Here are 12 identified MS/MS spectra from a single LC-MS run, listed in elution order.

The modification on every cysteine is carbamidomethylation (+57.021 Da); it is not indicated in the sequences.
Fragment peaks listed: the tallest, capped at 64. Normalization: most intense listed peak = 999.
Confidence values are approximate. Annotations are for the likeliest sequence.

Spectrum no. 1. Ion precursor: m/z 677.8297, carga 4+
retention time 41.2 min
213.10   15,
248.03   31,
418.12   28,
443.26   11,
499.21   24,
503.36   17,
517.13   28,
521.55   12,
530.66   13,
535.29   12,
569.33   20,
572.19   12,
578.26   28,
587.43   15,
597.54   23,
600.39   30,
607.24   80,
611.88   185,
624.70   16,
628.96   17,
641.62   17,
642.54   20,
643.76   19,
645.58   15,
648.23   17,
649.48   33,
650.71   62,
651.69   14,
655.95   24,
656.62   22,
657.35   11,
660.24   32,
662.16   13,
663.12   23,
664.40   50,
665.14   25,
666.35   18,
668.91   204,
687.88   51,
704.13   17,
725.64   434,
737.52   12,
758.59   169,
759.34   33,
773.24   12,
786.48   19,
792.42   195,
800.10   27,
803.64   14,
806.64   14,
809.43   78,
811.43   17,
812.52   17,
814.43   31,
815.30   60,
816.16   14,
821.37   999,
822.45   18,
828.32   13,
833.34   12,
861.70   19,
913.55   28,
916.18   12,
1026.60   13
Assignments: 248.03: b2+ | 418.12: b4-H2O+ | 517.13: b5-H2O+ | 597.54: y16+++ | 649.48: y17+++ | 664.40: y12-H2O++ | 687.88: y18+++ | 725.64: y19+++ | 758.59: y20+++ | 792.42: y21+++ | 821.37: y22+++
Peptide: SCSTVIDRPM[+15.9949]TVNTVNNDVKDAQK
ID confidence: fairly confident
Mods: oxidation on M10 | Theoretical neutral mass: 2707.2905 Da | Precursor error: -0.3 ppm | Share of listed intensity explained: 57%

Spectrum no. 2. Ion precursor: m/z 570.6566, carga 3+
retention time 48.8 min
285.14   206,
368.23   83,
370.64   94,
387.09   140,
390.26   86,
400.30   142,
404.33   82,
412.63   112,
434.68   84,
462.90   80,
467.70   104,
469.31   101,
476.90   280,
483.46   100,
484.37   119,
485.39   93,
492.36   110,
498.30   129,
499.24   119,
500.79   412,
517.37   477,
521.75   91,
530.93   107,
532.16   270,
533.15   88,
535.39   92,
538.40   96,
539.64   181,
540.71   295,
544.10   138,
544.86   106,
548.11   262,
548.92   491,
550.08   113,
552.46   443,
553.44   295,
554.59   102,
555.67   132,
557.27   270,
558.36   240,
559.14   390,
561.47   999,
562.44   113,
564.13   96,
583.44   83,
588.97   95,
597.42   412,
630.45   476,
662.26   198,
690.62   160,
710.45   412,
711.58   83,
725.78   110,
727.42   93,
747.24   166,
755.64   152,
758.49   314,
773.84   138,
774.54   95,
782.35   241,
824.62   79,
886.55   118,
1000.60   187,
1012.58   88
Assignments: 476.90: b9++ | 484.37: b5+ | 500.79: y8++ | 517.37: y4+ | 557.27: y9++ | 597.42: b6+ or b11++ | 630.45: y5+ | 710.45: b7+ | 711.58: b7+ M+1 | 758.49: y6+ | 824.62: b8+ | 886.55: y7+ | 1000.60: y8+
Peptide: SGKNPIINQQIEQLK
ID confidence: confident
Mods: none | Theoretical neutral mass: 1708.9472 Da | Precursor error: +0.5 ppm | Share of listed intensity explained: 30%

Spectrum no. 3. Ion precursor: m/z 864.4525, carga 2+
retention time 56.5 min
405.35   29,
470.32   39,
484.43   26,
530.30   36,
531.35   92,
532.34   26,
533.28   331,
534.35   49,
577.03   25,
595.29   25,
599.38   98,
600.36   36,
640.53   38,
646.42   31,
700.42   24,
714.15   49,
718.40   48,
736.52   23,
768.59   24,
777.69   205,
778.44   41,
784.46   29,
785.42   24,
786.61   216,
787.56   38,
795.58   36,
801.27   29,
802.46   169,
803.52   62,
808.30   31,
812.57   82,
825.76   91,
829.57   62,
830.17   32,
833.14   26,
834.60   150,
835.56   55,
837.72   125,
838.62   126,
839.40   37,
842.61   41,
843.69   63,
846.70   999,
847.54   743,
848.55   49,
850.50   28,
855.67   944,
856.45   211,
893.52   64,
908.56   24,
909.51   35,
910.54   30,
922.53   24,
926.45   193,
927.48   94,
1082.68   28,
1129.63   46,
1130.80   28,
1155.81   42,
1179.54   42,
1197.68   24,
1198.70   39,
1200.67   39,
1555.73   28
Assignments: 484.43: b4+ | 531.35: y4+ | 532.34: y4+ M+1 | 599.38: b5+ | 600.36: b5+ M+1 | 646.42: y5+ | 777.69: b13++ | 784.46: y6-H2O+ | 802.46: y6+ | 803.52: y6+ M+1 | 855.67: precursor-H2O++ | 908.56: b8-H2O+ | 909.51: b8-NH3+ | 926.45: b8+ | 927.48: b8+ M+1 | 1082.68: b9+ | 1129.63: y9+ | 1130.80: y9+ M+1 | 1179.54: b10-H2O+ | 1197.68: b10+
Peptide: NNRVDIVDRDVWAR
ID confidence: fairly confident
Mods: none | Theoretical neutral mass: 1726.8863 Da | Precursor error: +2.4 ppm | Share of listed intensity explained: 34%

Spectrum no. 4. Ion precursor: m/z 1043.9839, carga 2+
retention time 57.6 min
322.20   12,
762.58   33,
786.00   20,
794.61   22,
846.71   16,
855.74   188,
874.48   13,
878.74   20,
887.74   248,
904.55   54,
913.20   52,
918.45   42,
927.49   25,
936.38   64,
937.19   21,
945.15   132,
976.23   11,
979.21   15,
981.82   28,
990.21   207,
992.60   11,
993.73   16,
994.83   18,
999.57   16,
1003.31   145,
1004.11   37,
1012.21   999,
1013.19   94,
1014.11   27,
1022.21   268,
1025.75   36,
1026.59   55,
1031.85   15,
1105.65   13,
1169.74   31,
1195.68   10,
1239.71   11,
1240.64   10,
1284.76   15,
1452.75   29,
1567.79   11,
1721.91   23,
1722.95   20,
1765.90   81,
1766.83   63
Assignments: 322.20: y2+ | 794.61: y13++ | 878.74: y15-H2O++ | 887.74: y15++ | 918.45: b8+ | 945.15: y16++ | 1169.74: y10+ | 1239.71: b11+ | 1240.64: b11+ M+1 | 1765.90: b16+ | 1766.83: b16+ M+1
Peptide: TPDGEFRDIAHPINSDM[+15.9949]R
ID confidence: confident
Mods: oxidation on M17 | Theoretical neutral mass: 2085.9538 Da | Precursor error: -0.3 ppm | Share of listed intensity explained: 21%

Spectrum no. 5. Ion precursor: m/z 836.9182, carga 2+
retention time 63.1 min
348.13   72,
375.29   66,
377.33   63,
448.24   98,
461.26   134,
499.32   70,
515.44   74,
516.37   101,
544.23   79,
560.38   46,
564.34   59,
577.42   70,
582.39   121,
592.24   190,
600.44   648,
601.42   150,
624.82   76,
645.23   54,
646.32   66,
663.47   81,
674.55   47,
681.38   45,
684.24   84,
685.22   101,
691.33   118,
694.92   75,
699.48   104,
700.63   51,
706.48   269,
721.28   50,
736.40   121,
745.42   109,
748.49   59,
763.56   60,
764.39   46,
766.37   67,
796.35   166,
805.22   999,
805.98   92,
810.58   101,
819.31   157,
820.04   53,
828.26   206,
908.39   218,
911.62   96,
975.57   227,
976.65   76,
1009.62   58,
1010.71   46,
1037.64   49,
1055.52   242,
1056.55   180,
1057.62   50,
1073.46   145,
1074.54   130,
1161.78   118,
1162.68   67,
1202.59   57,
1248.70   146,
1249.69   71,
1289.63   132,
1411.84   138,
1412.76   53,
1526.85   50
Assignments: 375.29: y3+ | 582.39: b5-NH3+ or y5-H2O+ | 600.44: y5+ | 601.42: y5+ M+1 | 624.82: y11++ | 681.38: b6-NH3+ | 699.48: y6+ | 700.63: y6+ M+1 | 706.48: y12++ or b12++ | 763.56: y13++ | 810.58: y7-H2O+ | 975.57: y8+ | 976.65: y8+ M+1 | 1055.52: b9-H2O+ | 1056.55: b9-H2O+ M+1 | 1073.46: b9+ | 1161.78: y10+ | 1162.68: y10+ M+1 | 1248.70: y11+ | 1249.69: y11+ M+1 | 1411.84: y12+ or b12+ | 1526.85: b13+
Peptide: FNYSSVM[+15.9949]EVPKIDK
ID confidence: confident
Mods: oxidation on M7 | Theoretical neutral mass: 1671.8178 Da | Precursor error: +2.4 ppm | Share of listed intensity explained: 40%

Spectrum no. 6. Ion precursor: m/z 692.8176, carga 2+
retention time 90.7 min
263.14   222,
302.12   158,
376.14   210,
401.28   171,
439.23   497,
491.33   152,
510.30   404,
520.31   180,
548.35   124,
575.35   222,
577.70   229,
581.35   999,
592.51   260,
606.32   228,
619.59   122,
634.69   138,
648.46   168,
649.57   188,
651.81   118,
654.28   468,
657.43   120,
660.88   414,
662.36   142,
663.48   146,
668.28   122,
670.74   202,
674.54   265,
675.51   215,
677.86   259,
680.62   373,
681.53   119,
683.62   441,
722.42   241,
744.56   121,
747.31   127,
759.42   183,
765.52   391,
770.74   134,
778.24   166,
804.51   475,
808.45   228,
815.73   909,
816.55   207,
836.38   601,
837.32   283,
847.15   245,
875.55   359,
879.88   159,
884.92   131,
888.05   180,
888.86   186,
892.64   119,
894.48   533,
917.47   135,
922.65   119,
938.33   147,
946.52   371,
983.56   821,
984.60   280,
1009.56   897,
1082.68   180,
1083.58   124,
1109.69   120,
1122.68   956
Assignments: 263.14: b2+ | 376.14: b3+ | 439.23: y3+ | 491.33: b4+ | 510.30: y4+ | 581.35: y5+ | 683.62: precursor-H2O++ | 765.52: y7+ | 804.51: b7+ | 875.55: b8+ | 894.48: y8+ | 946.52: b9+ | 1009.56: y9+ | 1109.69: b10+ | 1122.68: y10+
Peptide: DM[+15.9949]LDEAIAAYEK
ID confidence: confident
Mods: oxidation on M2 | Theoretical neutral mass: 1383.6228 Da | Precursor error: -1.6 ppm | Share of listed intensity explained: 39%

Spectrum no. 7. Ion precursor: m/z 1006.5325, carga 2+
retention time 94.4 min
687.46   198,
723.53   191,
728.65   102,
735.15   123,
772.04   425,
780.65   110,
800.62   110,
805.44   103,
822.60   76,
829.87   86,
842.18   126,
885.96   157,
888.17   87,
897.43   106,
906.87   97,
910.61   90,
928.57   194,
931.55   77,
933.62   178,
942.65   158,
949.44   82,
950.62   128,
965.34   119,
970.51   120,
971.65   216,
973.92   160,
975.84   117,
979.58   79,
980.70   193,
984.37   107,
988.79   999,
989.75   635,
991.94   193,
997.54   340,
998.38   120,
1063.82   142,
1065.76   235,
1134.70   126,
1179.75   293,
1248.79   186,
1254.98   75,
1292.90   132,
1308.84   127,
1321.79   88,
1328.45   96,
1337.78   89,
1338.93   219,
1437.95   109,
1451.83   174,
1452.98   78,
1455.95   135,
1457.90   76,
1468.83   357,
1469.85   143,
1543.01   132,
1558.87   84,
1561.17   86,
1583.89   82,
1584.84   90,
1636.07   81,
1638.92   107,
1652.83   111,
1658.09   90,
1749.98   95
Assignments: 687.46: y6+ | 728.65: y12++ | 772.04: y13++ | 800.62: y7+ | 829.87: y14++ | 928.57: y8+ | 942.65: y16++ | 997.54: precursor-H2O++ | 1065.76: y9+ | 1179.75: y10+ | 1292.90: y11+ | 1308.84: b11-NH3+ | 1437.95: y12-H2O+ or b12-NH3+ | 1455.95: y12+ | 1543.01: y13+ | 1636.07: b14-NH3+ | 1658.09: y14+
Peptide: QIIDSYLNHQIEVVANR
ID confidence: confident
Mods: none | Theoretical neutral mass: 2011.0487 Da | Precursor error: +0.9 ppm | Share of listed intensity explained: 29%

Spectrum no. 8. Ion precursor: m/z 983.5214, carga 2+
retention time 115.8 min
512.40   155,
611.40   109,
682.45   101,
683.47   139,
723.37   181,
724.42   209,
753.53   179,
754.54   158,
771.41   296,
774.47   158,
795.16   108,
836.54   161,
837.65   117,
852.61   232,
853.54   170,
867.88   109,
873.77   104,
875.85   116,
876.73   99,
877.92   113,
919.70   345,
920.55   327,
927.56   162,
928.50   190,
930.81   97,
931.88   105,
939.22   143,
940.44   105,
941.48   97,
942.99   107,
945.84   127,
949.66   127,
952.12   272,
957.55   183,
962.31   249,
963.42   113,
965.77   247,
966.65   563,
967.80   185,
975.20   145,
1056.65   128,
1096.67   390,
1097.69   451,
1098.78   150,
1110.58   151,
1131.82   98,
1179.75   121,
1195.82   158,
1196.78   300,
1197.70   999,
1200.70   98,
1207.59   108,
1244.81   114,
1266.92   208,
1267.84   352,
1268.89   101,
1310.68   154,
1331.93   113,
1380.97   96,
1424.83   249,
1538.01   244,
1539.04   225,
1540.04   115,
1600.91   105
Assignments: 682.45: b9-H2O+ | 723.37: y6+ | 753.53: b10-H2O+ | 771.41: b10+ | 836.54: y7+ | 852.61: b11-H2O+ | 919.70: y18++ | 1096.67: y9+ | 1195.82: y10+ | 1266.92: y11+ | 1538.01: y14+ | 1539.04: y14+ M+1
Peptide: GASGGVGTLAVLM[+15.9949]LNELGYK
ID confidence: fairly confident
Mods: oxidation on M13 | Theoretical neutral mass: 1965.0241 Da | Precursor error: +2.1 ppm | Share of listed intensity explained: 22%

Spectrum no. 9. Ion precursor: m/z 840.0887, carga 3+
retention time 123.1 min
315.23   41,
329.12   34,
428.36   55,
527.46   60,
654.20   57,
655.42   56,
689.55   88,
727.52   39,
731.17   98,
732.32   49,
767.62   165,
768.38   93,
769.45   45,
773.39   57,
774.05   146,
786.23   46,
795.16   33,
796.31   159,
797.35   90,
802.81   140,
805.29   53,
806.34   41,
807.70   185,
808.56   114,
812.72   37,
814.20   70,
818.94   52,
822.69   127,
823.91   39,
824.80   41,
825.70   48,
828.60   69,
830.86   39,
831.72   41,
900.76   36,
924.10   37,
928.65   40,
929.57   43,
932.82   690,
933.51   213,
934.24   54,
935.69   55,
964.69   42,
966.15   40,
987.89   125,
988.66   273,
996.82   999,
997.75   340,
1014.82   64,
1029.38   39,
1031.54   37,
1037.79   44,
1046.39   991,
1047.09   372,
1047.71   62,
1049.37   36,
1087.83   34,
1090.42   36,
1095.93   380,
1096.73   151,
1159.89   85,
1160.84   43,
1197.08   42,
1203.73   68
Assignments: 329.12: b3+ | 428.36: b4+ | 527.46: b5+ | 689.55: y11++ | 731.17: y5+ or y18+++ | 796.31: y13++ | 802.81: y20+++ | 928.65: b8+ | 932.82: y15++ | 987.89: y16-H2O++ or y16-NH3++ | 996.82: y16++ | 1046.39: y17++ | 1095.93: y18++ | 1159.89: y19++
Peptide: ISQVVQWSNVAM[+15.9949]EIADKWQNR
ID confidence: fairly confident
Mods: oxidation on M12 | Theoretical neutral mass: 2517.2434 Da | Precursor error: +0.3 ppm | Share of listed intensity explained: 49%

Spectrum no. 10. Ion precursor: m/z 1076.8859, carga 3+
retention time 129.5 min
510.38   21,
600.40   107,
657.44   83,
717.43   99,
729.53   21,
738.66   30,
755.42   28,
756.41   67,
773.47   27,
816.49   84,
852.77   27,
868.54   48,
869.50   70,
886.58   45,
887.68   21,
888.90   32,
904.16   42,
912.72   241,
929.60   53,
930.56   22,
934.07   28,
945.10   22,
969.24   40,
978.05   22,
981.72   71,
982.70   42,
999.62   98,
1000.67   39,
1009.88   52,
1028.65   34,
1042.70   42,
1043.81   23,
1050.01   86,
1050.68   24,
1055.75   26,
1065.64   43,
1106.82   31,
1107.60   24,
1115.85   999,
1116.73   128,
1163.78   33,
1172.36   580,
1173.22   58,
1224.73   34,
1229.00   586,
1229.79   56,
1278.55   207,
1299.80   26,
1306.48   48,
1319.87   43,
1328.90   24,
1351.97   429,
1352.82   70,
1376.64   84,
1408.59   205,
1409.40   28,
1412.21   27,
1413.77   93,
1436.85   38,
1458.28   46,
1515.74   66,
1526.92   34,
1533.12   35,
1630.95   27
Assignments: 510.38: b5-NH3+ | 600.40: y5+ | 657.44: b6-NH3+ | 729.53: y6+ | 755.42: b7-H2O+ | 756.41: b7-NH3+ | 773.47: b7+ | 869.50: b8-NH3+ | 886.58: b8+ | 887.68: b8+ M+1 | 945.10: y16++ | 999.62: b9+ | 1000.67: b9+ M+1 | 1115.85: y19++ | 1172.36: y20++ | 1229.00: y21++ | 1278.55: y22++ | 1351.97: y23++ | 1376.64: y11+ | 1408.59: y24++ | 1436.85: b13-NH3+
Peptide: QADVIM[+15.9949]VLLPDEIQGDVYKNEIEPNLEK
ID confidence: confident
Mods: oxidation on M6 | Theoretical neutral mass: 3227.6272 Da | Precursor error: +2.7 ppm | Share of listed intensity explained: 64%

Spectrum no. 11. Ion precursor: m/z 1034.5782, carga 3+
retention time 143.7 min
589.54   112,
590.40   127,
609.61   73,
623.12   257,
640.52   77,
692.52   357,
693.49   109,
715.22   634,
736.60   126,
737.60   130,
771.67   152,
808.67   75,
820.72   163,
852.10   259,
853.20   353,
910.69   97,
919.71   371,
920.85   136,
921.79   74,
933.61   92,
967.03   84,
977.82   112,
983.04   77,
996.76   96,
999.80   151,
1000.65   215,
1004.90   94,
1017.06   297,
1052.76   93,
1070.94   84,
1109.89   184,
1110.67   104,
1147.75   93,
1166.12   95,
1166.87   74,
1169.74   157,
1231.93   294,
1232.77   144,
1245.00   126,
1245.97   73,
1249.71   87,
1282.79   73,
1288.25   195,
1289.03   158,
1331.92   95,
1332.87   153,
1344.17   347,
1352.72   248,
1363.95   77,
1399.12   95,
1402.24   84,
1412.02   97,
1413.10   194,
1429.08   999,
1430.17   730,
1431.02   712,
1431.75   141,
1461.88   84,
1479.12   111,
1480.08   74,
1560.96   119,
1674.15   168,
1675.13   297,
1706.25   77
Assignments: 623.12: y11++ | 640.52: b6+ | 692.52: y6+ | 693.49: y6+ M+1 | 715.22: y13++ | 771.67: b7+ or y14++ | 820.72: y7+ | 853.20: y15++ | 910.69: y16++ | 919.71: y8+ | 920.85: y8+ M+1 | 999.80: b9+ | 1017.06: y18++ | 1070.94: b10+ | 1109.89: y20++ | 1147.75: y10+ | 1169.74: b11+ | 1231.93: y22++ | 1245.00: y11+ | 1245.97: y11+ M+1 | 1282.79: b12+ | 1288.25: y23++ | 1331.92: y12+ | 1352.72: y24++ | 1402.24: y25++ | 1412.02: y13-NH3+ | 1429.08: y13+ | 1430.17: y13+ M+1 | 1560.96: b14+ | 1674.15: b15+
Peptide: NKGVQLMLDAVIDYLPSPLDVKPIIGHR
ID confidence: confident
Mods: none | Theoretical neutral mass: 3100.7107 Da | Precursor error: +0.7 ppm | Share of listed intensity explained: 59%

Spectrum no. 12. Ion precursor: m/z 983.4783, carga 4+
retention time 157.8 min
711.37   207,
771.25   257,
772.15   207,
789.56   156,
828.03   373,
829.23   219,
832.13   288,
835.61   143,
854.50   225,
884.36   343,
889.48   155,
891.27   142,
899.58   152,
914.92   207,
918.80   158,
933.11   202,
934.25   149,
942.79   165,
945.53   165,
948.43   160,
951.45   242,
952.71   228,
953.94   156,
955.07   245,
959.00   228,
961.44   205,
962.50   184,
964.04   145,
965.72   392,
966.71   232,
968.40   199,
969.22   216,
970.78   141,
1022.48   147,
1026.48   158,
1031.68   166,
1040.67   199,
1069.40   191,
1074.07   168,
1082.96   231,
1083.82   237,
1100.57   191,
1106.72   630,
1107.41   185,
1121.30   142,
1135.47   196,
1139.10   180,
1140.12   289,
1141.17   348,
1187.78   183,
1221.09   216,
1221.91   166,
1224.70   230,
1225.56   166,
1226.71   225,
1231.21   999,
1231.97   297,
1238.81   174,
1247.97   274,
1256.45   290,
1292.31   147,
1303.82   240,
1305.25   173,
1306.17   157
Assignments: 1082.96: b19++ | 1141.17: y21++
Peptide: LQEEDPTFHAHTDEETGQVIIGGM[+15.9949]GELHLDILVDR
ID confidence: fairly confident
Mods: oxidation on M24 | Theoretical neutral mass: 3929.8742 Da | Precursor error: +2.5 ppm | Share of listed intensity explained: 4%

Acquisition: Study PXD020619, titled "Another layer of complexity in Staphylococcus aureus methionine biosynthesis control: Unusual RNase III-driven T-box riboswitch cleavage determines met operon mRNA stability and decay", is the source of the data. This one is from Staphylococcus aureus subsp. aureus str. Newman. Conditions of this sample: strain: Newman; material: cells; medium: chemically defined medium without methionine; treatment: methionine addition after methionine deprivation; dose: 10 mM methionine; time: 60 min after methionine addition; method: Orbitrap Elite, label-free. Enzyme: trypsin. The method of fragmentation was CID. Fragment m/z values are accurate only to about 0.5.